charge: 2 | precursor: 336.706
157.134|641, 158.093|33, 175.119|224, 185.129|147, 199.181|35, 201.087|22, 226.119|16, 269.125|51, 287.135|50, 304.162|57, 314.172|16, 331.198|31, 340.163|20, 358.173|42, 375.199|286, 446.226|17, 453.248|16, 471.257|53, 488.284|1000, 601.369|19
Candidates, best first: {"ALAQAAK": 0.80}
Observed mass: 671.397 Da
Ions assigned: y5 488.284, a2 157.134, b2 185.129, y5-NH3 471.257, y6 601.369

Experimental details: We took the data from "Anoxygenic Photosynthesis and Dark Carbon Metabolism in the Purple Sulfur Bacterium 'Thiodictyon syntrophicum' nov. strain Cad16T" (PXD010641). The biological source of the sample is Candidatus Thiodictyon syntrophicum str. Cad16. Sample conditions: strain: Cad16T; genome: GCA_002813775.1; material: cells from in situ dialysis bag culture; medium: autotrophic Pfennig's medium II; setting: Lake Cadagno chemocline, in situ. The protease here was trypsin. Setup: Q Exactive, HCD.